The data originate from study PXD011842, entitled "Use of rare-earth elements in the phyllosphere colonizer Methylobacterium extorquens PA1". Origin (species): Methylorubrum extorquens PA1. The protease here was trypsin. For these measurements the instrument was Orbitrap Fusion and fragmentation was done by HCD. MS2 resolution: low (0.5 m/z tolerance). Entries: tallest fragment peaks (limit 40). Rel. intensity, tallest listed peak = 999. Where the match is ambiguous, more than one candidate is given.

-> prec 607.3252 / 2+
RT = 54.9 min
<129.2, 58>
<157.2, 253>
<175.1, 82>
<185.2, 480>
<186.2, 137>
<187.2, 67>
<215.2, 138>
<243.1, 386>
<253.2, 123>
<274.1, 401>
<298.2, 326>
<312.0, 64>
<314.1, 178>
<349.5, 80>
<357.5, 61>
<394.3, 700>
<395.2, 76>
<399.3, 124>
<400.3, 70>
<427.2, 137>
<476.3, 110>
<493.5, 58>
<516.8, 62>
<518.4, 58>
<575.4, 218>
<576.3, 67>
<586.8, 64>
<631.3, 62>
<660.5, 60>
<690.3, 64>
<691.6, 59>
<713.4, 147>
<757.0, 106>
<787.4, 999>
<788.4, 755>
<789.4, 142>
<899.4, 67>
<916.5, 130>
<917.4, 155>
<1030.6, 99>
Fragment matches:
- 175.1: y1 +R
- 274.1: y2 +V
- 476.3: y4 +SD
- 575.4: y5 +V
- 690.3: y6 +D
- 787.4: y7 +P
- 394.3: y7²⁺
- 916.5: y8 +E
- 185.2: b2 +LA
- 298.2: b3 +L
- 427.2: b4 +E
- 899.4: y8-NH3
- 399.3: a4
- 157.2: a2 or y1-H2O
- 576.3: y5 iso1
First choice: LALEPDVSDVR [confident]
Modifications: none
Matched intensity: 56%
Backbone bonds with an ion: 8 of 10
Precursor neutral mass: 1212.636 Da